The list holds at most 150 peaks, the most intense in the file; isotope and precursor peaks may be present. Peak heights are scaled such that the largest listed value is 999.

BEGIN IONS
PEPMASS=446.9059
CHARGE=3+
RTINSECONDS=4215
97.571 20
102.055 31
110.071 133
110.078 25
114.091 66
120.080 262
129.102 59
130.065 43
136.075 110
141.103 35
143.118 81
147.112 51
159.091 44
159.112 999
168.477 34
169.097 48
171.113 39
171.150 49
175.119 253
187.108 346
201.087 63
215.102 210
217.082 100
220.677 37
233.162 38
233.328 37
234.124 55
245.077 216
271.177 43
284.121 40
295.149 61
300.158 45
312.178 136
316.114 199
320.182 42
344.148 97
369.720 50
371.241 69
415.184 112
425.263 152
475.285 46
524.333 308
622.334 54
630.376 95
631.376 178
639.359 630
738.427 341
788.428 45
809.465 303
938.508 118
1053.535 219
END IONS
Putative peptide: SVVDEAVDVLHR
Posterior probability: 99%
Formula: C57H95N17O20; Calculated mass: 1337.6939 Da; Intensity explained: 78%; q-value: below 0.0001; From protein: DNA-directed RNA polymerase subunit beta (POLR3B, S8GA09); Location: 478-489; Protein's organism: Toxoplasma gondii; Residues the ladder does not order: S1-V2
Ion assignments: 102.055 E immonium, 110.071 H immonium, 143.118 internal-AV-28, 159.112 a2, 169.097 b2-18, 171.113 internal-AV, 175.119 y1, 187.108 b2, 201.087 internal-EA, 215.102 internal-VD, 217.082 internal-DE-28, 245.077 internal-DE, 295.149 y2-17, 300.158 internal-EAV, 312.178 y2, 316.114 internal-DEA, 320.182 y5^2, 344.148 internal-VDE, 369.720 y6^2, 415.184 internal-VDEA, 425.263 y3, 524.333 y4, 622.334 y5-17, 639.359 y5, 738.427 y6, 809.465 y7, 938.508 y8, 1053.535 y9

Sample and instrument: Taxonomy: Toxoplasma gondii ME49. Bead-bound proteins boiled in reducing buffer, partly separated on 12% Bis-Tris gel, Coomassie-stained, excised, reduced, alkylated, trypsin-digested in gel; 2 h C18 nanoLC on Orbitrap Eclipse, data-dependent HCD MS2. Sample conditions: strain: ME49; extract: in-gel tryptic digest. The digest was prepared with trypsin. Measured on Orbitrap Eclipse.